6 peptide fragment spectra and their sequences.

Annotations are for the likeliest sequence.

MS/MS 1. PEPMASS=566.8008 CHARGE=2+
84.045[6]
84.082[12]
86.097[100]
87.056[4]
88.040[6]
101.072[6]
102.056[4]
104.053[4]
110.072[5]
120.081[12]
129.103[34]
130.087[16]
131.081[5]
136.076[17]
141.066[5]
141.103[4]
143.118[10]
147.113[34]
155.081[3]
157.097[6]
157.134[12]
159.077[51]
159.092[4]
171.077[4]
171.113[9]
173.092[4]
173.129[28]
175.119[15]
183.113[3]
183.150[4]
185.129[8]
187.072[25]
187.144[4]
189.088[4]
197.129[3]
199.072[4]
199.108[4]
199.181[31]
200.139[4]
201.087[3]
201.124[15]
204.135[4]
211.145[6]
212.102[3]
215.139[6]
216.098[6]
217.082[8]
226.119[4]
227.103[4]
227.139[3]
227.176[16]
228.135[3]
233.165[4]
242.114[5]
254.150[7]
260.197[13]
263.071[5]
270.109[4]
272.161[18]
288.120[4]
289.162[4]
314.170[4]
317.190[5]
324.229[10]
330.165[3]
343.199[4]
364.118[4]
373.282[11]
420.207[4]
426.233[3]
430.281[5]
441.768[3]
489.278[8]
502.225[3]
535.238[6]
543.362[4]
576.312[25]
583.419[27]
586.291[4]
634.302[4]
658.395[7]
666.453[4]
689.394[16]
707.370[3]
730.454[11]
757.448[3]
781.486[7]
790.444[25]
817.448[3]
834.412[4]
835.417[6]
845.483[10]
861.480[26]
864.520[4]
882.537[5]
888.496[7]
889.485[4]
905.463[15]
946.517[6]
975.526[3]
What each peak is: 84.082: K-NH3 immonium; 86.097: L/I immonium; 88.040: a1; 104.053: M immonium; 129.103: y1-H2O; 130.087: y1-NH3; 147.113: y1; 159.077: a2; 187.072: b2; 260.197: y2; 270.109: b3-H2O; 288.120: b3; 324.229: int(PIL); 364.118: int(TDM(+15.99)); 373.282: y3; 583.419: y5; 666.453: y6-CH4SO; 730.454: y6; 781.486: y7-CH4SO; 845.483: y7; 882.537: y8-CH4SO
Peptide matches:
#1 DATDM(+15.99)PILIK 0.99
Theoretical neutral mass: 1131.5846 Da
Intensity explained: 41%

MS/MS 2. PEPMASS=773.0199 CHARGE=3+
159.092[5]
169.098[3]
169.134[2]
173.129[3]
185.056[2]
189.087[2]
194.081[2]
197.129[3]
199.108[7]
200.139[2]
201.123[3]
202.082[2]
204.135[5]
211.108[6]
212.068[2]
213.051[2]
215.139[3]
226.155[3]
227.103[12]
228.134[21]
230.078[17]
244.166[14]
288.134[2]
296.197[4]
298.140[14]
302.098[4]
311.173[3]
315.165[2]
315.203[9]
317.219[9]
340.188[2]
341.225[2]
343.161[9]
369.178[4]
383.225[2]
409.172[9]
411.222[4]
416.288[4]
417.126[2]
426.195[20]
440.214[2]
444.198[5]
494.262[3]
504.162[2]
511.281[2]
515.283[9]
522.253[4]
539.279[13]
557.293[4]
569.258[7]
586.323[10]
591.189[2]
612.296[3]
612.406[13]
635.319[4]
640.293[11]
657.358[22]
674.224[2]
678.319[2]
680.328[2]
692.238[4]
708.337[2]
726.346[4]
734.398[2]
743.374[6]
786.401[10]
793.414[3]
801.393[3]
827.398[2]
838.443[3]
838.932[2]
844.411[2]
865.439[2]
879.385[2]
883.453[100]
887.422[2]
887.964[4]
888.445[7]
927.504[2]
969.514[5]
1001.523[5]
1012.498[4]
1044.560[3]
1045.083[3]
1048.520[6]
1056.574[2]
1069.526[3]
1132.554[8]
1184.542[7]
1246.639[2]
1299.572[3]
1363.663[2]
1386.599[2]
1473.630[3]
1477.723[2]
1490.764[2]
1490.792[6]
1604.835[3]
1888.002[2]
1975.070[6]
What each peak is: 159.092: W immonium; 169.098: int(AP); 189.087: int(TS); 197.129: int(LT-H2O); 199.108: int(EP-CO); 200.139: int(NL-CO); 202.082: a2; 212.068: b2-H2O; 213.051: b2-NH3; 215.139: int(LT); 226.155: y2-H2O; 227.103: int(EP); 228.134: int(NL); 230.078: b2; 244.166: y2; 288.134: int(WT); 298.140: int(PEA); 302.098: int(N(+0.98)GE); 315.165: a3; 315.203: y3; 343.161: b3; 369.178: int(PEAA); 417.126: int(DN(+0.98)GE); 426.195: b4-H2O; 440.214: int(PEAAA); 515.283: y5; 539.279: b5-H2O; 557.293: b5; 569.258: int(PEAAAE); 586.323: y6; 657.358: y7; 726.346: b6-NH3; 743.374: b6; 786.401: y8; 827.398: b7-NH3; 865.439: y9-H2O; 883.453: y9; 1012.498: y10; 1069.526: y11; 1184.542: y12; 1299.572: y13; 1386.599: y14; 1473.630: y15
Peptide matches:
#1 DNLTLWTSSDN(+0.98)GEPEAAAEAPK 0.98
Theoretical neutral mass: 2316.0394 Da
Intensity explained: 64%

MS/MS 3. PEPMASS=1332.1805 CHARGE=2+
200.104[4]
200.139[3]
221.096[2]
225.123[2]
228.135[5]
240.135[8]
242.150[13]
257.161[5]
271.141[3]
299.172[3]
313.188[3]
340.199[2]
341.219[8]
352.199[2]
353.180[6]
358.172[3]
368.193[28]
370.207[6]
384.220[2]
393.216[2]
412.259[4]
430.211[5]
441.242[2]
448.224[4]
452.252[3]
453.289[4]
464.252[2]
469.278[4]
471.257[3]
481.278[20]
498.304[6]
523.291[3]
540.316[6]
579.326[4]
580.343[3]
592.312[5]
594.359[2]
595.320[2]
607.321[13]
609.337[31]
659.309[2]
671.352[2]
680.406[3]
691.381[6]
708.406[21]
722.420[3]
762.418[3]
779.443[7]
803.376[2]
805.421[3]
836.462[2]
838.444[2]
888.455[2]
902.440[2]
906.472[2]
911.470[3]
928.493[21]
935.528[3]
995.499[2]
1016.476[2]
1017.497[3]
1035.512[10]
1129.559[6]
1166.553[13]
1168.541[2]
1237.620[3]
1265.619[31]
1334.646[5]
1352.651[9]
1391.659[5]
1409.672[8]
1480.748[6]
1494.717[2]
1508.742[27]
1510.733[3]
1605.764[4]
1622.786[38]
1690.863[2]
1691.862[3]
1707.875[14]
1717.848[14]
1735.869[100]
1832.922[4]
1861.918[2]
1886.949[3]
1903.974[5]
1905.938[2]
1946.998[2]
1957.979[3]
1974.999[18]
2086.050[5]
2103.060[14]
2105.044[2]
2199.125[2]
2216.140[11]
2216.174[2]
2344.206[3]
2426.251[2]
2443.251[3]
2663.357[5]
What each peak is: 200.104: int(AQ); 200.139: int(QV-CO); 221.096: y2; 225.123: b2-NH3; 228.135: int(QV); 240.135: int(PAA); 242.150: b2; 271.141: int(GVN); 299.172: int(QVA); 313.188: int(AQL); 341.219: b3; 358.172: int(SGVN); 368.193: int(PAAQ); 370.207: int(QLQ); 412.259: int(LQVA); 430.211: y4-H2O; 448.224: y4; 452.252: b4-H2O; 469.278: int(QLQV); 481.278: int(PAAQL); 579.326: a5; 607.321: b5; 609.337: int(PAAQLQ); 659.309: int(PTTEMV); 803.376: b15-NH3++; 805.421: b7; 888.455: b8-H2O; 906.472: b8; 911.470: y9-NH3; 928.493: y9; 1017.497: b9-H2O; 1035.512: b9; 1166.553: b10; 1237.620: a11; 1265.619: b11; 1334.646: b12-H2O; 1352.651: b12; 1391.659: b13-H2O; 1409.672: b13; 1480.748: a14; 1508.742: b14; 1605.764: b15-NH3; 1622.786: b15; 1707.875: a16; 1717.848: b16-H2O; 1735.869: b16; 1832.922: b17; 1886.949: b18-NH3; 1903.974: b18; 1946.998: a19; 1957.979: b19-NH3; 1974.999: b19; 2103.060: b20; 2199.125: b21-NH3; 2216.140: b21; 2344.206: b22; 2426.251: b23-NH3; 2443.251: b23; 2663.357: prec
Peptide matches:
#1 LQVEHPTTEMVSGVNLPAAQLQVAM 0.99
Theoretical neutral mass: 2662.3459 Da
Intensity explained: 80%

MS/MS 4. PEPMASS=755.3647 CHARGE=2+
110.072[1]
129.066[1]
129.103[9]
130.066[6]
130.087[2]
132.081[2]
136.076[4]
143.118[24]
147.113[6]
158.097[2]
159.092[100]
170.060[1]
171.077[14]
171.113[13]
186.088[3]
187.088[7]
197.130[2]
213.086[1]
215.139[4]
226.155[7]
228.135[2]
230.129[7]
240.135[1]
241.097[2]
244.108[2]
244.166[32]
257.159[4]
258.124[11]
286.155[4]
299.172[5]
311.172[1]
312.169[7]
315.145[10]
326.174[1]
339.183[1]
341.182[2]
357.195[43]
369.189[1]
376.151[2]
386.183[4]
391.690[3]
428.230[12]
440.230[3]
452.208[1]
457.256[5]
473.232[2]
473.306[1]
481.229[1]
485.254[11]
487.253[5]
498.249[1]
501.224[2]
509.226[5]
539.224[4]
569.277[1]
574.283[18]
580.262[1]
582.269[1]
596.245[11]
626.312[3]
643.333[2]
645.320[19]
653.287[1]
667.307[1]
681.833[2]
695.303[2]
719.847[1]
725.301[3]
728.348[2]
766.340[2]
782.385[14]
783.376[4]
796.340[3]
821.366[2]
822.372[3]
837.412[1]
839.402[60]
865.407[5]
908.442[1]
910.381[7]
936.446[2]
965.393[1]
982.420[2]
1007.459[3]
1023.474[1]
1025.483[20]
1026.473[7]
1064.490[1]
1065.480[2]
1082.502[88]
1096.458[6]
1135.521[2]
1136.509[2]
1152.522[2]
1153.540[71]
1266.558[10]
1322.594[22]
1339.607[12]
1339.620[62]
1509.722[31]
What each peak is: 110.072: H immonium; 129.066: int(AG); 129.103: y1-H2O; 130.087: y1-NH3; 143.118: a2; 147.113: y1; 159.092: W immonium; 171.113: b2; 226.155: y2-H2O; 230.129: int(WA-CO); 244.108: int(GW); 244.166: y2; 258.124: int(WA); 286.155: int(VW); 315.145: int(WAG); 339.183: b3-H2O; 341.182: y3-NH3; 357.195: b3; 391.690: y7++; 428.230: b4; 457.256: a5; 485.254: b5; 487.253: y4; 501.224: int(WAGW); 574.283: y5; 645.320: y6; 719.847: y13++; 728.348: b7; 782.385: y7; 822.372: y8-NH3; 837.412: a8; 839.402: y8; 865.407: b8; 936.446: b9; 1007.459: y9-H2O; 1023.474: b10; 1025.483: y9; 1064.490: y10-H2O; 1065.480: y10-NH3; 1082.502: y10; 1135.521: y11-H2O; 1136.509: y11-NH3; 1152.522: b11; 1153.540: y11; 1266.558: b12; 1322.594: y12-NH3; 1339.620: y12; 1509.722: prec
Peptide matches:
#1 AVWAGWGHASENPK 0.99
Theoretical neutral mass: 1508.7161 Da
Intensity explained: 81%

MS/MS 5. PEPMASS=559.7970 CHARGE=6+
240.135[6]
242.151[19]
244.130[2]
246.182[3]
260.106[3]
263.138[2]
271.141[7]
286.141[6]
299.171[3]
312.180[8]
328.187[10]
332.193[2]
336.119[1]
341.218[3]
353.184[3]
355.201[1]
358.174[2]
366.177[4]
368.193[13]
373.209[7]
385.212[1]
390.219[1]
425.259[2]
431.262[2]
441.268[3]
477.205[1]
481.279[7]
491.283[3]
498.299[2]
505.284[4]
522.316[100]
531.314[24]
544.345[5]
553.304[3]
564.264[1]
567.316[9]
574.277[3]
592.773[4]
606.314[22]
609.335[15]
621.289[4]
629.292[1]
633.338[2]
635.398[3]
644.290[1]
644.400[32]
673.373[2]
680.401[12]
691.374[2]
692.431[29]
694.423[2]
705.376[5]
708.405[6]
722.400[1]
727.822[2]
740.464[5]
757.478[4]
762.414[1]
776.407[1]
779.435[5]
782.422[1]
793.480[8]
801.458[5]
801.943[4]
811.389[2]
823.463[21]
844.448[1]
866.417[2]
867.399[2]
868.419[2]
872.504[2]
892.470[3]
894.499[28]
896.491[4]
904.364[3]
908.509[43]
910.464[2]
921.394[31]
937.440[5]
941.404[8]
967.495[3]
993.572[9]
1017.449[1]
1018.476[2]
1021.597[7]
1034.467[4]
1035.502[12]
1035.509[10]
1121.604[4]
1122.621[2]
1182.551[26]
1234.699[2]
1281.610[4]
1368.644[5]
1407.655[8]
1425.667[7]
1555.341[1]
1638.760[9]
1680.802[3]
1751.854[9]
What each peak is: 240.135: int(PAA); 242.151: b2; 244.130: int(VSG); 260.106: int(AMG); 271.141: int(GVN); 299.171: int(QVA); 312.180: y2; 341.218: b3; 358.174: int(SGVN); 366.177: int(VEH); 368.193: int(PAAQ); 425.259: y3; 481.279: int(PAAQL); 505.284: y4-NH3; 522.316: y4; 609.335: y11-NH3++; 635.398: y5; 673.373: y12-NH3++; 691.374: y20+++; 692.431: y6; 801.458: y15++; 811.389: b15-NH3++; 823.463: y7; 894.499: y8; 993.572: y9; 1018.476: b9-NH3; 1035.509: b9; 1121.604: y10; 1182.551: b10; 1234.699: y11; 1281.610: b11; 1368.644: b12; 1407.655: b13-H2O; 1425.667: b13; 1638.760: b15; 1751.854: b16
Peptide matches:
#1 LQVEHPTTEM(+15.99)VSGVNLPAAQLQVAMGIPLHR selected as M+1 0.85
#2 LQVEHPTTEM(+15.99)VSGVNLPAAQ(+0.98)LQVAMGIPLHR 0.05
#3 LQVEHPTTEM(+15.99)VSGVNLPAAQLQ(+0.98)VAMGIPLHR 0.05
A deamidated peptide is hard to tell from a heavier isotope of the unmodified one.
Theoretical neutral mass: 3351.7432 Da
Intensity explained: 51%

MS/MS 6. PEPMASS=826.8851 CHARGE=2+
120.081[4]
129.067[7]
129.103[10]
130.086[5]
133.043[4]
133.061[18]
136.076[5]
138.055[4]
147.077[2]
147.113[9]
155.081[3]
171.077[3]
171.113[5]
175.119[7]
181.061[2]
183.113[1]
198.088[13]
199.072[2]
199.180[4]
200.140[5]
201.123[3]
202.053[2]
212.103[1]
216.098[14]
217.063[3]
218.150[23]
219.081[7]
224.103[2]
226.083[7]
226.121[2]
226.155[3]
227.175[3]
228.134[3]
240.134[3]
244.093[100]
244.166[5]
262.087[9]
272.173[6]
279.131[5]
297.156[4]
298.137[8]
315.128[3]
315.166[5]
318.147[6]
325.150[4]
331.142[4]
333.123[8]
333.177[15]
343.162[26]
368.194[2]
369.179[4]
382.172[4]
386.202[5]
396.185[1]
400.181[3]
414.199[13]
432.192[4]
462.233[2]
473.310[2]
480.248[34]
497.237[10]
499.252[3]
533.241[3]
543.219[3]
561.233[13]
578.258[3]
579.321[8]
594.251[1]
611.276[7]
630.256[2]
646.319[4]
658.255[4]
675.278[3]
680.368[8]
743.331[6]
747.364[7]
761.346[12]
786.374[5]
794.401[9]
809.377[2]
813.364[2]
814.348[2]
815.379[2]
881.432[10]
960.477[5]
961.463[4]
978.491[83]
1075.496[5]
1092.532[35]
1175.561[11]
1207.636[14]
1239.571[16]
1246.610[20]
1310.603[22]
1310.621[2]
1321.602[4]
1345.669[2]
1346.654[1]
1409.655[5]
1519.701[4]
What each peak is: 120.081: F immonium; 129.103: y1-H2O; 130.086: y1-NH3; 147.113: y1; 171.113: int(VA); 200.140: y2-H2O; 201.123: y2-NH3; 212.103: int(NP); 216.098: a2; 218.150: y2; 219.081: int(AM(+15.99)); 226.083: b2-H2O; 228.134: int(QV); 244.093: b2; 262.087: int(M(+15.99)N); 315.166: a3; 318.147: int(VAM(+15.99)); 325.150: b3-H2O; 333.123: int(AM(+15.99)N); 333.177: y3; 343.162: b3; 386.202: a4; 396.185: b4-H2O; 400.181: int(PSNT); 414.199: b4; 432.192: int(VAM(+15.99)N); 462.233: y4-H2O; 480.248: y4; 497.237: b5-CH4SO; 499.252: int(PSNTV); 533.241: a5; 543.219: b5-H2O; 561.233: b5; 579.321: y5; 611.276: y11-H2O++; 646.319: int(PSNTVF); 658.255: b6-NH3; 675.278: b6; 680.368: y6; 794.401: y7; 881.432: y8; 960.477: y9-H2O; 961.463: y9-NH3; 978.491: y9; 1075.496: y10-NH3; 1092.532: y10; 1239.571: y11; 1246.610: y12-CH4SO; 1310.603: y12; 1345.669: y13-CH4SO
Peptide matches:
#1 N(+0.98)QVAM(+15.99)NPSNTVFDAK 0.85
#2 NQ(+0.98)VAM(+15.99)NPSNTVFDAK 0.10
The site of the modification is ambiguous.
Theoretical neutral mass: 1651.7512 Da
Intensity explained: 73%

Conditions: In terms of species, the sample is from Sordaria macrospora. Peptides were generated by digestion with trypsin. Which instrument? Q Exactive HF. Multiply charged fragments may be listed at their singly charged m/z, since the data were charge-deconvoluted.